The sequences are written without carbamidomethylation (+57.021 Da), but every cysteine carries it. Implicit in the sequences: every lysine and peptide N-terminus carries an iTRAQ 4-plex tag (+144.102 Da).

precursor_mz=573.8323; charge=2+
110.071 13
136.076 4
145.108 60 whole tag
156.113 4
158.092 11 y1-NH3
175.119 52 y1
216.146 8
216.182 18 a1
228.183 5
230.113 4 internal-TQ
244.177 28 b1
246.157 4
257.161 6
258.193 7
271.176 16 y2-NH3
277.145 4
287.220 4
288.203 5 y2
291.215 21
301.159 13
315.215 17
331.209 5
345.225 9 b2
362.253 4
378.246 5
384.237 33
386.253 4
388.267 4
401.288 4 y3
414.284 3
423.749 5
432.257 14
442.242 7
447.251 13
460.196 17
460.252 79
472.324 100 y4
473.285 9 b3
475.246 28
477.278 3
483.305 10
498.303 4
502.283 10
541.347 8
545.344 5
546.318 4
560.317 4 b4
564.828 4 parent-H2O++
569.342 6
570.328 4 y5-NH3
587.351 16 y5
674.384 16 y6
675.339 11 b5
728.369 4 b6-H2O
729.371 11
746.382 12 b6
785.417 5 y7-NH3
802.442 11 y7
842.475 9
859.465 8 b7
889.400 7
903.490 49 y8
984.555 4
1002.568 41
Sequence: VTQSN(deam)AILR
Conf.: 99%
Competing matches: none in contention
Modifications: deamidation on N5; Formula: C46[13C]3H87N14[15N]O16; Mass error: -2.2 ppm; Share of listed intensity explained: 50%

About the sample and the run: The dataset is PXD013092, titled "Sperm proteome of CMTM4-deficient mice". The material is from Mus musculus. Cmtm4 knockout mice made by CRISPR-Cas9 show male infertility. Sperm proteins from pooled knockout and wild-type mice were compared by iTRAQ-labelled quantitative proteomics. Sample details: material: sperm; itraq mix: Cmtm4 knockout and wild type. Digestion: trypsin. For these measurements the instrument was Q Exactive.